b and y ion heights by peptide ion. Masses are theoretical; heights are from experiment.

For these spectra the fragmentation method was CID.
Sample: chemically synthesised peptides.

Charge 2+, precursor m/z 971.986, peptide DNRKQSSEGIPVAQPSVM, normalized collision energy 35
* 433.2115 -> 23 = y_4
* 514.2732 -> 1 = b_4
* 561.2701 -> 4 = y_5
* 632.3073 -> 2 = y_6
* 642.3318 -> 3 = b_5
* 691.8548 -> 1 = b_13^2
* 729.3638 -> 2 = b_6
* 755.8840 -> 15 = b_14^2
* 804.4105 -> 2 = b_15^2
* 816.3959 -> 2 = b_7
* 828.4284 -> 59 = y_8
* 847.9265 -> 4 = b_16^2
* 857.4512 -> 1 = y_16^2
* 897.4607 -> 24 = b_17^2
* 914.4727 -> 37 = y_17^2
* 941.5125 -> 2 = y_9
* 945.4385 -> 12 = b_8
* 998.5339 -> 3 = y_10
* 1002.4599 -> 4 = b_9
* 1115.5439 -> 100 = b_10
* 1212.5967 -> 2 = b_11
* 1214.6085 -> 1 = y_12
* 1301.6406 -> 2 = y_13
* 1311.6652 -> 20 = b_12
* 1382.7023 -> 15 = b_13
* 1510.7609 -> 40 = b_14

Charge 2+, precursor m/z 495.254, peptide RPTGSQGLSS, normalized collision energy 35
* 193.0819 -> 19 = y_2
* 254.1611 -> 10 = b_2
* 342.6748 -> 2 = b_7^2
* 355.2088 -> 2 = b_3
* 363.1874 -> 2 = y_4
* 399.2169 -> 32 = b_8^2
* 412.2303 -> 2 = b_4
* 442.7329 -> 100 = b_9^2
* 627.3209 -> 5 = b_6
* 684.3423 -> 7 = b_7
* 736.3472 -> 5 = y_8
* 797.4265 -> 54 = b_8
* 884.4584 -> 3 = b_9

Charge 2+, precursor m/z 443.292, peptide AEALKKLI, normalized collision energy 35
* 132.1019 -> 3 = y_1
* 201.0870 -> 34 = b_2
* 245.1860 -> 7 = y_2
* 272.1241 -> 4 = b_3
* 307.7336 -> 1 = y_5^2
* 321.2027 -> 1 = b_6^2
* 343.2522 -> 100 = y_6^2
* 377.7447 -> 38 = b_7^2
* 407.7735 -> 9 = y_7^2
* 614.4600 -> 10 = y_5
* 641.3981 -> 13 = b_6
* 685.4971 -> 39 = y_6
* 754.4822 -> 16 = b_7